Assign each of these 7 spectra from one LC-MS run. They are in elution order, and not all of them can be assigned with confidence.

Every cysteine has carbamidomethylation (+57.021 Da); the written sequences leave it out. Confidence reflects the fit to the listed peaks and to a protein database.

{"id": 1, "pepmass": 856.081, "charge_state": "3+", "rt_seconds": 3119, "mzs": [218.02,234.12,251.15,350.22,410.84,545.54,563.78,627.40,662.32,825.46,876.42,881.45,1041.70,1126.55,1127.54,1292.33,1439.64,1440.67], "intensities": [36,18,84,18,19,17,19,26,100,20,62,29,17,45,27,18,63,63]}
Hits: unknown
Precursor neutral mass: 2565.221 Da

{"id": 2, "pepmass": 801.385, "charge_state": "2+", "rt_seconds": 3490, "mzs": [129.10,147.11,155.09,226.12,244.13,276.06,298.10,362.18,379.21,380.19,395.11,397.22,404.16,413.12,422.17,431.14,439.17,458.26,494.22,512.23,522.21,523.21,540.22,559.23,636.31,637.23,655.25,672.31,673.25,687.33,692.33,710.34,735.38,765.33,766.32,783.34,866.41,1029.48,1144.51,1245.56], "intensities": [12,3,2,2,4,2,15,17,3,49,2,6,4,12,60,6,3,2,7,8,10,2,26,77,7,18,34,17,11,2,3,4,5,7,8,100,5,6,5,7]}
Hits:
* IDKTDYMVGSYGPR, probability 90%
Precursor neutral mass: 1600.755 Da
Ions assigned: {"636.31": "y6", "1245.56": "y11", "1029.48": "y9", "866.41": "y8", "1144.51": "y10", "735.38": "y7", "458.26": "b4", "687.33": "y12++"}

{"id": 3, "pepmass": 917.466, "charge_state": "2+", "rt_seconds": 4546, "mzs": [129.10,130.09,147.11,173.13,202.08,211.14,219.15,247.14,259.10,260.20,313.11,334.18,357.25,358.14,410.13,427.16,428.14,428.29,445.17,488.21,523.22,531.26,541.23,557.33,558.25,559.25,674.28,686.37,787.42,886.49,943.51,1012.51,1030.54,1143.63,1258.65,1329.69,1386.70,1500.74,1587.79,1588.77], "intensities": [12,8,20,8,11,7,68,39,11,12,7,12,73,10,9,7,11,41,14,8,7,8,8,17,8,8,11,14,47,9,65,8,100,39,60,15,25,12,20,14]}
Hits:
* VFSNGADLSGVTEEAPLK, probability 99%
Precursor neutral mass: 1832.917 Da
Ions assigned: {"1030.54": "y10", "357.25": "y3", "219.15": "a2", "943.51": "y9", "1258.65": "y12", "787.42": "y7", "428.29": "y4", "247.14": "b2", "1143.63": "y11", "1386.70": "y14", "1587.79": "y16", "147.11": "y1", "557.33": "y5", "1329.69": "y13", "686.37": "y6", "334.18": "b3", "260.20": "y2", "1500.74": "y15", "129.10": "y1-H2O", "202.08": "int(SN)", "259.10": "int(SNG)", "358.14": "int(NGAD)", "886.49": "y8", "130.09": "y1-NH3", "559.25": "b6-NH3", "488.21": "b5-NH3", "211.14": "int(PL)"}

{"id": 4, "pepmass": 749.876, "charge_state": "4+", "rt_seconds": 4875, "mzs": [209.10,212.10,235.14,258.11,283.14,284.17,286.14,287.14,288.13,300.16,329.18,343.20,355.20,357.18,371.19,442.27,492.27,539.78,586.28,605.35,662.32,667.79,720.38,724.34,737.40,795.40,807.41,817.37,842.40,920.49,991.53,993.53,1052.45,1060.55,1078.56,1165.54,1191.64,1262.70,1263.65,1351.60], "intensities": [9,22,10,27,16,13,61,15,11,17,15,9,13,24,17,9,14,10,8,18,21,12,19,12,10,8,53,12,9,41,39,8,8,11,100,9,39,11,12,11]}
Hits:
* VADALTNAVAHVDDMPNALSALSDLHAHK, probability 99%
Precursor neutral mass: 2995.475 Da
Ions assigned: {"1078.56": "y10", "286.14": "b3", "807.41": "y7", "920.49": "y8", "991.53": "y9", "1191.64": "y11", "258.11": "int(ADA)", "357.18": "b4", "212.10": "int(PN)", "720.38": "y6", "605.35": "y5", "371.19": "int(ADAL)", "300.16": "int(DAL)", "283.14": "int(PNA)", "329.18": "a4", "492.27": "y4", "284.17": "y2", "355.20": "y3", "1262.70": "y12", "1060.55": "y10-H2O", "539.78": "y10++", "737.40": "y14++", "343.20": "int(ALSA)", "209.10": "int(AH)"}

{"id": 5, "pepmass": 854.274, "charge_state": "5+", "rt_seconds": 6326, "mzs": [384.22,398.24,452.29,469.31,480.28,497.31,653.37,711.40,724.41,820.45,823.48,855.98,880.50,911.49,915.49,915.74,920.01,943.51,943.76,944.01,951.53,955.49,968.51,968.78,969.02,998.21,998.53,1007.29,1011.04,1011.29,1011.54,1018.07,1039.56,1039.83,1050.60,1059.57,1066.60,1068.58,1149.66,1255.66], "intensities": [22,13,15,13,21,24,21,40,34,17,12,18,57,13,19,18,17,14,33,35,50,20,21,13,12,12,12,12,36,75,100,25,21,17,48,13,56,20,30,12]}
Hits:
* LLGNVLVCVLAHHFGKEFTPPVQAAYQKVVAGVANALAHK, probability 90%
Precursor neutral mass: 4266.334 Da
Ions assigned: {"880.50": "y9", "1066.60": "y21++", "951.53": "y10", "1050.60": "y11", "711.40": "y21+++", "724.41": "y7", "1018.07": "y20++", "497.31": "b5", "384.22": "int(LGNV)", "653.37": "y6", "480.28": "b5-NH3", "1068.58": "b19++", "855.98": "y17++", "920.01": "y18++", "1059.57": "b19-H2O++", "911.49": "y18-NH3++", "469.31": "a5", "398.24": "b4", "823.48": "y8"}

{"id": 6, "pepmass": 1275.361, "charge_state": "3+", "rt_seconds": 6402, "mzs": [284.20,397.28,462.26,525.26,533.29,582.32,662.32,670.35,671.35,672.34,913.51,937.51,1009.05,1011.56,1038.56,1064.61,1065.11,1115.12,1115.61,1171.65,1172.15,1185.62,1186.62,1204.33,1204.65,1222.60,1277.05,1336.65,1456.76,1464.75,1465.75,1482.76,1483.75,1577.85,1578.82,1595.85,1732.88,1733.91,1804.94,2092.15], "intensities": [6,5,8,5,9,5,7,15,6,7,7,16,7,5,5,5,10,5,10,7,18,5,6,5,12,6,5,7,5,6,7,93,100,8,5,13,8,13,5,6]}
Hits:
* VDPVNFKLLSHCLLVTLAAHLPAEFTPAVHASLDK, probability 90%
Precursor neutral mass: 3823.061 Da
Ions assigned: {"1483.75": "y14 isotope", "1482.76": "y14", "1172.15": "b21++ isotope", "937.51": "y9", "670.35": "y6", "1595.85": "y15", "1115.61": "b20++ isotope", "533.29": "y5", "1577.85": "b29++", "1732.88": "y16", "462.26": "y4", "672.34": "b6", "1171.65": "b21++", "1465.75": "y14-NH3", "913.51": "b8", "1186.62": "y11 isotope", "2092.15": "b19", "1464.75": "y14-H2O", "1038.56": "y10", "1115.12": "b20++", "525.26": "b5", "1578.82": "y15-NH3", "1185.62": "y11"}

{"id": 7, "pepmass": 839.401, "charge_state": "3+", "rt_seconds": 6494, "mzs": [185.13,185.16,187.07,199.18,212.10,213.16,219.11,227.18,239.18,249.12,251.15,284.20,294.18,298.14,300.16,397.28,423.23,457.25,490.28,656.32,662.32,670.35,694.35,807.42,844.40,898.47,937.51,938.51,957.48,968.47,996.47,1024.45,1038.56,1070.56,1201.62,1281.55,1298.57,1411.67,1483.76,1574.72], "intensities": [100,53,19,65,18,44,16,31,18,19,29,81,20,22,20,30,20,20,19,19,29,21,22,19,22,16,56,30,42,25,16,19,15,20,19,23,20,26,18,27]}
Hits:
* DALENIDPATQM(+15.99)MILNCIYFK, probability 85%
Precursor neutral mass: 2515.181 Da
Ions assigned: {"957.48": "y7", "844.40": "y6", "1070.56": "y8", "294.18": "y2", "457.25": "y3", "300.16": "b3", "1298.57": "b12-NH3", "187.07": "b2", "656.32": "b6", "1201.62": "y9"}

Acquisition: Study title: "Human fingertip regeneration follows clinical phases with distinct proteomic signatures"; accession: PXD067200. The sample originates from Homo sapiens. Wound fluid proteins separated by gel; gel regions excised, reduced, alkylated, in-gel trypsin digested; retention time peptide standards spiked; nano-LC with trap column, 90 min gradient; Q Exactive HF data-dependent acquisition, label-free. Peptides were generated by digestion with trypsin. Run on Q Exactive HF.